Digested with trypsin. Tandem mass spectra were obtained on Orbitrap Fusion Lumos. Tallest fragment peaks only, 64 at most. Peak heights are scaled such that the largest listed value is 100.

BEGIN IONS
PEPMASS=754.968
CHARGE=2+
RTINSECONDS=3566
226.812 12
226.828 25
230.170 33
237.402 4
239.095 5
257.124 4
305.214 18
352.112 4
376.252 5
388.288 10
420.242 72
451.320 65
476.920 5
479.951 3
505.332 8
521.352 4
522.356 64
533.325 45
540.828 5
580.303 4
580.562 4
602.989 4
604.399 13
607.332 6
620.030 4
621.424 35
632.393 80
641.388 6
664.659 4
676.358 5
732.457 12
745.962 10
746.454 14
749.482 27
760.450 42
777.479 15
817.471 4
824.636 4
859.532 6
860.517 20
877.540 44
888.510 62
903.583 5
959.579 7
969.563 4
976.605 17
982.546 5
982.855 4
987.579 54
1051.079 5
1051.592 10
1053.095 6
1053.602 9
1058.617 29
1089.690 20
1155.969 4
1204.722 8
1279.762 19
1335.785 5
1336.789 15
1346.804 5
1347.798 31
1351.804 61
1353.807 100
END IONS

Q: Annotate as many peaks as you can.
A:
  257.12 int(QQ)
  305.21 cleaved tag
  420.24 b1
  451.32 y1
  505.33 a2
  522.36 y2
  533.33 b2
  604.40 a3
  621.42 y3
  632.39 b3
  732.46 y4-17
  745.96 p-18(2+)
  746.45 p-17(2+)
  749.48 y4
  760.45 b4
  860.52 y5-17
  877.54 y5
  888.51 b5
  959.58 y6-17
  969.56 b6-18
  976.61 y6
  987.58 b6
  1058.62 b7
  1089.69 y7

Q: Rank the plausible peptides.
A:
  (tmtpro)-N(deam)LVQQVAK(tmtpro): 99%

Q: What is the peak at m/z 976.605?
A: The ion y6 accounts for m/z 976.605: the last 6 residues (VQQVAK), charge 1+.

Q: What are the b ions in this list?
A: b1, b2, b3, b4, b5, b6 and b7.

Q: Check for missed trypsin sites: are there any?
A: No missed sites.

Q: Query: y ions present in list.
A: y1, y2, y3, y4, y5, y6 and y7.